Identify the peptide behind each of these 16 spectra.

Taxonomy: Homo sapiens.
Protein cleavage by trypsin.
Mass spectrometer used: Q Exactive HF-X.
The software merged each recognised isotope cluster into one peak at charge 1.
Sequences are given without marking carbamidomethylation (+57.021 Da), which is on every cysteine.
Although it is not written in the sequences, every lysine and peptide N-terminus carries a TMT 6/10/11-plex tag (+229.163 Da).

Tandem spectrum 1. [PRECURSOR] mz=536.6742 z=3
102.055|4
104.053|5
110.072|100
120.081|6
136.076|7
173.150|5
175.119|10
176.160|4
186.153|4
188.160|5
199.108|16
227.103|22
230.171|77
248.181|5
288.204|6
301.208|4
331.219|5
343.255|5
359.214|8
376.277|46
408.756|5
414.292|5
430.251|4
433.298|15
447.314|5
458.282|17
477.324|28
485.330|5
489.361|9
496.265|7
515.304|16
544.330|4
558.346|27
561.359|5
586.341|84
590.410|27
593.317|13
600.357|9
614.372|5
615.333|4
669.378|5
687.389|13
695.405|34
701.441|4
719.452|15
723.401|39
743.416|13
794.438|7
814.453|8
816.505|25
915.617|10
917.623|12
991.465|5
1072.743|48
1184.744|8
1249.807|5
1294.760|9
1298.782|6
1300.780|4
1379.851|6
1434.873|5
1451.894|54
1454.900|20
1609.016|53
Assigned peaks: {"376.277": "y1+ +K", "489.361": "y2+ +L", "1249.807": "y7+", "359.214": "b1+ +E", "430.251": "b2+ +A", "615.333": "b4+ +AN", "331.219": "a1+", "102.055": "immonium E", "120.081": "immonium F", "230.171": "tag ion"}
Top hit: EAANFKLK, 90%
Mods: only the fixed ones
Elemental formula: C66[13C]12H129N14[15N]3O18
Error: -0.5 ppm
Residues whose order the peaks leave open: A3-N4, F5-K6

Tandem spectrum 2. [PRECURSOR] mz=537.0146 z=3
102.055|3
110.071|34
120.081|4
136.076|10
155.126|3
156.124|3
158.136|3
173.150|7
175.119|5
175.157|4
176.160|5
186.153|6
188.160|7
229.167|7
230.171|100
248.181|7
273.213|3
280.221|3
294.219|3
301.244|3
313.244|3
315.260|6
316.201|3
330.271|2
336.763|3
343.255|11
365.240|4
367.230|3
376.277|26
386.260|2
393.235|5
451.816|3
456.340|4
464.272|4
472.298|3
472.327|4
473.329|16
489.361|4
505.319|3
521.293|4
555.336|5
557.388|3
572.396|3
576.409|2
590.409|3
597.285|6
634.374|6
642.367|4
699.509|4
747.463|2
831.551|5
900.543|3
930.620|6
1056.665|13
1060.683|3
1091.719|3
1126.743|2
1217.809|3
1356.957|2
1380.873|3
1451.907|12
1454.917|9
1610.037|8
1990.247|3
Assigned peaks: {"376.277": "y1+ +K", "393.235": "b1+ +Y", "464.272": "b2+ +A", "521.293": "b3+ +G", "634.374": "b4+ +L", "747.463": "b5+ +L", "365.240": "a1+", "102.055": "immonium E", "136.076": "immonium Y", "230.171": "tag ion"}
Top hit: YAGLLEKK, 90%
Mods: only the fixed ones
Elemental formula: C67[13C]12H132N13[15N]3O18
Error: +0.0 ppm
Residues whose order the peaks leave open: E6-K7

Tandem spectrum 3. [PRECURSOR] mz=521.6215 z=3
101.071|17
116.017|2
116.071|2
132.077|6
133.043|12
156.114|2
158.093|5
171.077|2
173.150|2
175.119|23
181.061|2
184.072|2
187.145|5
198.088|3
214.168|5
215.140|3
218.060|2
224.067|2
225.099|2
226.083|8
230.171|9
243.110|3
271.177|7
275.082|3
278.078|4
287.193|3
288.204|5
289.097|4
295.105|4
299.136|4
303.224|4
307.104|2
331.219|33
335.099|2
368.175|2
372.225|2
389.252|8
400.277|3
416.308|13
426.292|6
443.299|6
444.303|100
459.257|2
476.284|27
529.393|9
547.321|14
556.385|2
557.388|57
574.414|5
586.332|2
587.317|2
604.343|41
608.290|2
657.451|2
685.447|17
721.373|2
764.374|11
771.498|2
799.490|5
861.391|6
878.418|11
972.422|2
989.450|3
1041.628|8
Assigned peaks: {"175.119": "y1+ +R", "288.204": "y2+ +I", "389.252": "y3+ +T", "476.284": "y4+ +S", "547.321": "y5+ +A", "604.343": "y6+ +G", "764.374": "y7+ +C", "878.418": "y8+ +N", "331.219": "b1+ +T", "444.303": "b2+ +L", "557.388": "b3+ +I", "685.447": "b4+ +Q", "799.490": "b5+ +N", "158.093": "y1-NH3+", "271.177": "y2-NH3+", "372.225": "y3-NH3+", "459.257": "y4-NH3+", "586.332": "y6-H2O+", "587.317": "y6-NH3+", "861.391": "y8-NH3+", "989.450": "y9-NH3+", "426.292": "b2-H2O+", "303.224": "a1+", "416.308": "a2+", "529.393": "a3+", "657.451": "a4+", "771.498": "a5+", "187.145": "internal-TI-CO", "215.140": "internal-TI", "218.060": "internal-CG", "243.110": "internal-QN", "275.082": "internal-NC", "289.097": "internal-CGA", "101.071": "immonium Q", "133.043": "immonium C(cam)", "230.171": "tag ion"}
Top hit: TLIQNCGASTIR, 99%
Mods: only the fixed ones
Elemental formula: C62[13C]4H116N19[15N]O21S
Error: -1.4 ppm
Residues whose order the peaks leave open: none

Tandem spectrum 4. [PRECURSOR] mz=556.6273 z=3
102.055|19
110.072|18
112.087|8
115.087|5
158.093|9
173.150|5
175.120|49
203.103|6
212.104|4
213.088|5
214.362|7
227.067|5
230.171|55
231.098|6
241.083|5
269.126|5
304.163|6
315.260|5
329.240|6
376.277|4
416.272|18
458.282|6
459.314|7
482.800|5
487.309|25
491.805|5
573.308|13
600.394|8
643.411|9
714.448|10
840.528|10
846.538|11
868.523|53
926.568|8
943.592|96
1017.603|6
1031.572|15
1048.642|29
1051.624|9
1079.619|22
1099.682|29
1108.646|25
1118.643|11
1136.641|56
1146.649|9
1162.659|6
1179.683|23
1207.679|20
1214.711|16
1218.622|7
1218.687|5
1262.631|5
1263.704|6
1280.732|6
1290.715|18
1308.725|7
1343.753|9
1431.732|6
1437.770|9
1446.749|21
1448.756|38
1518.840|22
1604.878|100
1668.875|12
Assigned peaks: {"175.120": "y1+ +R", "304.163": "y2+ +E", "458.282": "b2+ +ID", "573.308": "b3+ +D", "1017.603": "b5+ +SK", "1146.649": "b6+ +E", "158.093": "y1-NH3+", "1031.572": "y7-CH4SO+", "315.260": "a1+", "1118.643": "a6+", "102.055": "immonium E", "112.087": "immonium R-NH3", "230.171": "tag ion"}
Top hit: IDDSKEAM[+15.9949]ER, 90%
Mods: oxidation on M8
Elemental formula: C63[13C]8H120N16[15N]2O25S
Error: -0.1 ppm
Residues whose order the peaks leave open: I1-D2, S4-K5, A7-M8

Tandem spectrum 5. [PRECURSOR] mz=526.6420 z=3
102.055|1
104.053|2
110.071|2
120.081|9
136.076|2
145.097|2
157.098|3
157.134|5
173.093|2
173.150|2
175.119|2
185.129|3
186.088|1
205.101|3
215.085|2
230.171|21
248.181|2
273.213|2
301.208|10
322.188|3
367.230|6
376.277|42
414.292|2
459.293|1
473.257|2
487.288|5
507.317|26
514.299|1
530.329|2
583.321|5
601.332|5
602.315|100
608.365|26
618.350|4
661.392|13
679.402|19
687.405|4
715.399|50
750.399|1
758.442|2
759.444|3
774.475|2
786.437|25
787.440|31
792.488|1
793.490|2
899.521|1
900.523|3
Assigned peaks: {"376.277": "y1+ +K", "507.317": "y2+ +M", "608.365": "y3+ +T", "679.402": "y4+ +A", "792.488": "y5+ +I", "301.208": "b1+ +A", "487.288": "b2+ +W", "602.315": "b3+ +D", "715.399": "b4+ +I", "786.437": "b5+ +A", "899.521": "b6+ +I", "661.392": "y4-H2O+", "774.475": "y5-H2O+", "273.213": "a1+", "459.293": "a2+", "687.405": "a4+", "758.442": "a5+", "145.097": "internal-AT-CO", "157.134": "internal-IA-CO", "173.093": "internal-AT", "185.129": "internal-IA", "104.053": "immonium M", "230.171": "tag ion"}
Top hit: AWDIAIATMK, 99%
Mods: only the fixed ones
Elemental formula: C67[13C]8H122N14[15N]2O18S
Error: -0.7 ppm
Residues whose order the peaks leave open: none

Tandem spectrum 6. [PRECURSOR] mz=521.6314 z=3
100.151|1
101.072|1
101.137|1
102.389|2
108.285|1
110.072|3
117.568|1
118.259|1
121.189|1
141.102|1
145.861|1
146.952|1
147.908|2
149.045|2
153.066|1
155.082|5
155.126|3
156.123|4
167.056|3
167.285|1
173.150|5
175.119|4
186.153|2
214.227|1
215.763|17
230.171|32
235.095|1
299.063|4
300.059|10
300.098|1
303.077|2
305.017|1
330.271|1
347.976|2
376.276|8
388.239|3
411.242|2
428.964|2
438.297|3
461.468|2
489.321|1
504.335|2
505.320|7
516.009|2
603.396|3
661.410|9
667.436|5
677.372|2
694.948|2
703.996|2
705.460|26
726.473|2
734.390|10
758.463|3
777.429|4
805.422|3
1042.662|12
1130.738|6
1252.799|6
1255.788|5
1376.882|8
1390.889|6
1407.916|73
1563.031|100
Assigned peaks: {"376.276": "y1+ +K", "505.320": "y2+ +E", "661.410": "y4+ +GV", "758.463": "y5+ +P", "388.239": "b2+ +SA", "677.372": "b5+ +TTS", "734.390": "b6+ +G", "805.422": "b7+ +A", "777.429": "a7+", "230.171": "tag ion"}
Top hit: SATTSGAPGVEK, 90%
Mods: only the fixed ones
Elemental formula: C61[13C]8H117N15[15N]2O23
Error: +0.4 ppm
Residues whose order the peaks leave open: S1-A2, T3-S5, G9-V10

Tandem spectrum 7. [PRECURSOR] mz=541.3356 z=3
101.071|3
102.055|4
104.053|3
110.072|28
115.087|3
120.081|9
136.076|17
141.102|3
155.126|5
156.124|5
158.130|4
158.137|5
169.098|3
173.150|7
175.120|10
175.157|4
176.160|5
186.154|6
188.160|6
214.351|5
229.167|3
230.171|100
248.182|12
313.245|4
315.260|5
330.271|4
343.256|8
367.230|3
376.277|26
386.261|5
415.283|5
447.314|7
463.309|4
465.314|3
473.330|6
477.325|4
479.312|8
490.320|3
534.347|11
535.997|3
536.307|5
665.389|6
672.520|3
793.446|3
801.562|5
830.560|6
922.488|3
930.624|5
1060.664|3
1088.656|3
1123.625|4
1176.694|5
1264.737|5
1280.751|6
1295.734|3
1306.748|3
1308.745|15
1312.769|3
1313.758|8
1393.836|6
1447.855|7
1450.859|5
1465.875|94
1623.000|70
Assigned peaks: {"376.277": "y1+ +K", "447.314": "y2+ +A", "534.347": "y3+ +S", "665.389": "y4+ +M", "793.446": "y5+ +Q", "922.488": "y6+ +E", "343.256": "b1+ +L", "415.283": "b3++ +KE", "479.312": "b4++ +Q", "1088.656": "b5+ +M", "315.260": "a1+", "672.520": "a2+", "801.562": "a3+", "1060.664": "a5+", "101.071": "immonium Q", "102.055": "immonium E", "104.053": "immonium M", "230.171": "tag ion"}
Top hit: LKEQMSAK, 99%
Mods: only the fixed ones
Elemental formula: C63[13C]12H131N14[15N]3O19S
Error: +0.5 ppm
Residues whose order the peaks leave open: none

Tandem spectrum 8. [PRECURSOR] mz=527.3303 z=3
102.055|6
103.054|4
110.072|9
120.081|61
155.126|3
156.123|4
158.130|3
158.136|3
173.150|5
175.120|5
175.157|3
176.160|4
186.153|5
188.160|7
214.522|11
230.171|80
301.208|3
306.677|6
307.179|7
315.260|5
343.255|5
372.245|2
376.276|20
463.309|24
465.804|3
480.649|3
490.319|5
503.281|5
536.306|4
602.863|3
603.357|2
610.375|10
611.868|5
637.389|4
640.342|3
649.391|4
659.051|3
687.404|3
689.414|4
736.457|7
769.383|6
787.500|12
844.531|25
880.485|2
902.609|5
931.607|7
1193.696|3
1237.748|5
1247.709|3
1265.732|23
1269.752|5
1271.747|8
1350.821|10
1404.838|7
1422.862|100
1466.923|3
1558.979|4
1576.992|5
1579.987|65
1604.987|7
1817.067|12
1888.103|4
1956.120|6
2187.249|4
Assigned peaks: {"376.276": "y1+ +K", "490.319": "y2+ +N", "637.389": "y3+ +F", "736.457": "y4+ +V", "301.208": "b1+ +A", "372.245": "b2+ +A", "844.531": "b4+ +KD", "602.863": "b7++ +VFN", "1579.987": "precursor+", "120.081": "immonium F", "230.171": "tag ion"}
Top hit: AAKDVFNK, 99%
Mods: only the fixed ones
Elemental formula: C64[13C]12H125N14[15N]3O18
Error: -0.7 ppm
Residues whose order the peaks leave open: K3-D4

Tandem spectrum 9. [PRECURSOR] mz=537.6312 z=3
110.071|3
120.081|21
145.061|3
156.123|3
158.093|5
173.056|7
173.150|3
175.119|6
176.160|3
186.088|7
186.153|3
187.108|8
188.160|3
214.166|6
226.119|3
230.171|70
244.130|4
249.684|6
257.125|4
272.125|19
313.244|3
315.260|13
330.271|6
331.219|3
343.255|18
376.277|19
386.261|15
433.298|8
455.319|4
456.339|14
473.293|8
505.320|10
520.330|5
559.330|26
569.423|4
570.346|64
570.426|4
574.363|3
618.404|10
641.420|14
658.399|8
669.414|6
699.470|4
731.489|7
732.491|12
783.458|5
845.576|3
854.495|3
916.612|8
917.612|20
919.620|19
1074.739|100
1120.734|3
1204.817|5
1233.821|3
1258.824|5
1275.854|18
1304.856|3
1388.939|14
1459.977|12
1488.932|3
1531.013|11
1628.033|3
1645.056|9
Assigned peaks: {"376.277": "y1+ +K", "433.298": "y2+ +G", "520.330": "y3+ +S", "331.219": "b1+ +T", "559.330": "b3+ +ID", "658.399": "b4+ +V", "120.081": "immonium F", "230.171": "tag ion"}
Top hit: TIDVFDGNSGK, 90%
Mods: only the fixed ones
Elemental formula: C65[13C]8H117N15[15N]2O23
Error: +0.0 ppm
Residues whose order the peaks leave open: I2-D3, F5-N8

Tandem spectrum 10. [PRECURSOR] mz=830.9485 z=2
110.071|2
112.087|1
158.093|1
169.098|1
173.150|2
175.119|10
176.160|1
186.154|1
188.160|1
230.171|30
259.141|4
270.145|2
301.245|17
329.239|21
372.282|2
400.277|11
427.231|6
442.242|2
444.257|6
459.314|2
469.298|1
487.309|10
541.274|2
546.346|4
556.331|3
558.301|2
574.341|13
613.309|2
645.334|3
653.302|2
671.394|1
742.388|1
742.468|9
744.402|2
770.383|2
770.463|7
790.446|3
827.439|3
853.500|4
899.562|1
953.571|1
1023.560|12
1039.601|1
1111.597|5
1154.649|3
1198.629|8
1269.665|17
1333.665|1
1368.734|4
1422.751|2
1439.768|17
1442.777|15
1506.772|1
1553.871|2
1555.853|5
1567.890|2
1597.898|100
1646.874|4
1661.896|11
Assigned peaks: {"175.119": "y1+ +R", "444.257": "y4+ +PAT", "558.301": "y5+ +N", "645.334": "y6+ +S", "744.402": "y7+ +V", "329.239": "b1+ +V", "400.277": "b2+ +A", "487.309": "b3+ +S", "574.341": "b4+ +S", "671.394": "b5+ +P", "770.463": "b6+ +V", "158.093": "y1-NH3+", "259.141": "y2-NH3+", "427.231": "y4-NH3+", "541.274": "y5-NH3+", "827.439": "y8-CH4SO+", "1023.560": "y10-CH4SO+", "469.298": "b3-H2O+", "556.331": "b4-H2O+", "853.500": "b7-CH4SO+", "1039.601": "b9-CH4SO+", "301.245": "a1+", "372.282": "a2+", "459.314": "a3+", "546.346": "a4+", "742.468": "a6+", "270.145": "internal-PAT", "112.087": "immonium R-NH3", "230.171": "tag ion"}
Top hit: VASSPVM[+15.9949]VSNPATR, 99%
Mods: oxidation on M7
Elemental formula: C67[13C]4H122N19[15N]O23S
Error: +0.5 ppm
Residues whose order the peaks leave open: P11-T13

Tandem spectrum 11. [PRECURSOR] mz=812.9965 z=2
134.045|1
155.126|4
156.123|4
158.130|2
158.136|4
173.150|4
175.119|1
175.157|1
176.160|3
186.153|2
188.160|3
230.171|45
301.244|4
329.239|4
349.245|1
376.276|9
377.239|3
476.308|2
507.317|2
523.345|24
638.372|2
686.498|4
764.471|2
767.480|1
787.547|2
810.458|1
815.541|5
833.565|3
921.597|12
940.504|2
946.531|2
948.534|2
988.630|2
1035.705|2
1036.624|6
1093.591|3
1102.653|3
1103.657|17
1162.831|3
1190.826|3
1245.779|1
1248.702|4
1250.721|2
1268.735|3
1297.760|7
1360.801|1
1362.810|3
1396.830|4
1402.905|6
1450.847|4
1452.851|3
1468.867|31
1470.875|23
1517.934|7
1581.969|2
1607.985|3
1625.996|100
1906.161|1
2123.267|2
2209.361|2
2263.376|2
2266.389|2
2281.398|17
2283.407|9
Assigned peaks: {"376.276": "y1+ +K", "523.345": "y2+ +F", "638.372": "y3+ +D", "810.458": "y5+ +TA", "329.239": "b1+ +V", "686.498": "b2+ +K", "815.541": "b3+ +E", "1102.653": "b6+ +TAD", "301.244": "a1+", "787.547": "a3+", "230.171": "tag ion"}
Top hit: VKETADFK, 90%
Mods: only the fixed ones
Elemental formula: C66[13C]12H128N13[15N]3O20
Error: -1.2 ppm
Residues whose order the peaks leave open: T4-A5

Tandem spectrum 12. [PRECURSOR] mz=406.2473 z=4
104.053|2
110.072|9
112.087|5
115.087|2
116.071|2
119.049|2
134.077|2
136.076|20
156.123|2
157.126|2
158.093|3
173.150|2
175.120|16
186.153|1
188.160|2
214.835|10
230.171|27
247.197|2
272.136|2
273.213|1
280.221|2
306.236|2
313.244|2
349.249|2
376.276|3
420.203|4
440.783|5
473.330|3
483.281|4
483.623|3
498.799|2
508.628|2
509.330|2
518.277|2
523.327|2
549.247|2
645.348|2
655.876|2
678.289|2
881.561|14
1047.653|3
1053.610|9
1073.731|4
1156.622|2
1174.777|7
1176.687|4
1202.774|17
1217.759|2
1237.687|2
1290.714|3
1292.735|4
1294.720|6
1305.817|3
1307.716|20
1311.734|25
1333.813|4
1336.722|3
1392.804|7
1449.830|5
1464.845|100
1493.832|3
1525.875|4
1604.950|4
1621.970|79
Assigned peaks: {"175.120": "y1+ +R", "420.203": "y3+ +MN", "549.247": "y4+ +E", "678.289": "y5+ +E", "518.277": "y6++ +K", "1073.731": "b3+ +KKE", "1202.774": "b4+ +E", "1333.813": "b5+ +M", "158.093": "y1-NH3+", "272.136": "y2-NH3+", "1174.777": "a4+", "1305.817": "a5+", "1621.970": "precursor+", "104.053": "immonium M", "112.087": "immonium R-NH3", "230.171": "tag ion"}
Top hit: KKEEMNR, 90%
Mods: only the fixed ones
Elemental formula: C61[13C]12H127N16[15N]3O19S
Error: +0.7 ppm
Residues whose order the peaks leave open: none

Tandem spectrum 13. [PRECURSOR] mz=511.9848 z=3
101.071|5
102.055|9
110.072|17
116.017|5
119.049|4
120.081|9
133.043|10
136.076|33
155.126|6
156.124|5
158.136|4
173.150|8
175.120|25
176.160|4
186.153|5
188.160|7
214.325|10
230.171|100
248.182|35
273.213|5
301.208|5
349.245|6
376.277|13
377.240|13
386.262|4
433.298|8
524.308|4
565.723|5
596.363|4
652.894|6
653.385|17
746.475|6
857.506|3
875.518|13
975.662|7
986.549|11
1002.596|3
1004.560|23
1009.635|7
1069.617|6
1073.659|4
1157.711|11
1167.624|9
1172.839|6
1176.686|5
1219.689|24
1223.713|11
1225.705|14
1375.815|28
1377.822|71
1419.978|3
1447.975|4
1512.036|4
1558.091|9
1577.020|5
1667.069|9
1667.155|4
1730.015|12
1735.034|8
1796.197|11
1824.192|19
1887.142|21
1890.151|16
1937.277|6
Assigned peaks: {"376.277": "y1+ +K", "433.298": "y2+ +G", "596.363": "y3+ +Y", "653.385": "y4+ +G", "1157.711": "y6+ +FK", "377.240": "b1+ +F", "524.308": "b2+ +F", "349.245": "a1+", "120.081": "immonium F", "136.076": "immonium Y", "230.171": "tag ion"}
Top hit: FFKGYGK, 99%
Mods: only the fixed ones
Elemental formula: C67[13C]12H119N12[15N]3O15
Error: +0.1 ppm
Residues whose order the peaks leave open: none

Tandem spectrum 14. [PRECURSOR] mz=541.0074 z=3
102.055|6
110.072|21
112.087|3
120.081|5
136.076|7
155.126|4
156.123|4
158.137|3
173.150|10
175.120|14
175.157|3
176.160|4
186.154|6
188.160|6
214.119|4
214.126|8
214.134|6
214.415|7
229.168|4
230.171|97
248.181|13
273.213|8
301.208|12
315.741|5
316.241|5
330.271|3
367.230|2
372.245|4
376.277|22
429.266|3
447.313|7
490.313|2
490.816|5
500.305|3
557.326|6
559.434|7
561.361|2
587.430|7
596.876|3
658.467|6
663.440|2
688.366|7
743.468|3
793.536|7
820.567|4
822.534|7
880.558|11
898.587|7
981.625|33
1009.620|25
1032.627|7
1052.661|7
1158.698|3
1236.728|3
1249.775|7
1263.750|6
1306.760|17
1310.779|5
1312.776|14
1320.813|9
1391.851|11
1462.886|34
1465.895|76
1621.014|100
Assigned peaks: {"376.277": "y1+ +K", "820.567": "y3+ +SK", "561.361": "y6++ +GMI", "596.876": "y7++ +A", "1249.775": "y8+ +G", "1320.813": "y9+ +A", "301.208": "b1+ +A", "372.245": "b2+ +A", "429.266": "b3+ +G", "500.305": "b4+ +A", "557.326": "b5+ +G", "688.366": "b6+ +M", "273.213": "a1+", "1621.014": "precursor+", "230.171": "tag ion"}
Top hit: AAGAGMISKK, 90%
Mods: only the fixed ones
Elemental formula: C63[13C]12H132N15[15N]3O18S
Error: +0.1 ppm
Residues whose order the peaks leave open: S8-K9

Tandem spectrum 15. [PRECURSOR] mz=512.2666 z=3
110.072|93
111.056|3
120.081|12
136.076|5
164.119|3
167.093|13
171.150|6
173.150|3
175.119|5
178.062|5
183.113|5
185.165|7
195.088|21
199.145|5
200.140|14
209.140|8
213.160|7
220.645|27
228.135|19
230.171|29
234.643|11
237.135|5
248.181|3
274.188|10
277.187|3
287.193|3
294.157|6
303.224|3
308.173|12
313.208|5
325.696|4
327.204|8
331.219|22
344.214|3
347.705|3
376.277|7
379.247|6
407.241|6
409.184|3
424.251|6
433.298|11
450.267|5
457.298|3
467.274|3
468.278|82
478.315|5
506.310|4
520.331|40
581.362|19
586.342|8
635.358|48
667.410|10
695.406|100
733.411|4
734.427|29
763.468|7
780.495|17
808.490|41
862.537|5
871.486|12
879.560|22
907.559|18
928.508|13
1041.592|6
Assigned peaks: {"175.119": "y1+ +R", "274.188": "y2+ +V", "344.214": "b1+ +N", "457.298": "b2+ +L", "586.342": "b3+ +E", "733.411": "b4+ +F", "110.072": "immonium H", "120.081": "immonium F", "230.171": "tag ion"}
Top hit: NLEFFHEDVR, 90%
Mods: only the fixed ones
Elemental formula: C67[13C]4H104N17[15N]O20
Error: +0.1 ppm
Residues whose order the peaks leave open: F5-D8

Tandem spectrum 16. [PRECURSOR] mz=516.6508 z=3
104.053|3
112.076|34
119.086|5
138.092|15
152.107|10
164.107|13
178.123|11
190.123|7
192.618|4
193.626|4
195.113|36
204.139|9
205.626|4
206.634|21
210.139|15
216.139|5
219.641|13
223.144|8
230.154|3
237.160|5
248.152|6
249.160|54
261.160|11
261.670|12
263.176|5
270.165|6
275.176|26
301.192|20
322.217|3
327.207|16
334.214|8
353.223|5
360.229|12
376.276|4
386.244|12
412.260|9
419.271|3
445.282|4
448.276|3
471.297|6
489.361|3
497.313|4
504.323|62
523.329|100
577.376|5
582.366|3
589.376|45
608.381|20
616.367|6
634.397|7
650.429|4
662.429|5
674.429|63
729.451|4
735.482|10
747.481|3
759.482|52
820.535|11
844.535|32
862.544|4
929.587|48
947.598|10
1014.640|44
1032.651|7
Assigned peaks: {"376.276": "y1+ +K", "489.361": "y2+ +L", "448.276": "b2+ +FA", "616.367": "b4+ +PA", "729.451": "b5+ +I", "104.053": "immonium M"}
Top hit: FAPAIMQALK, 90%
Mods: only the fixed ones
Elemental formula: C67[13C]8H124N14[15N]2O16S
Error: -0.3 ppm
Residues whose order the peaks leave open: F1-A2, P3-A4, M6-A8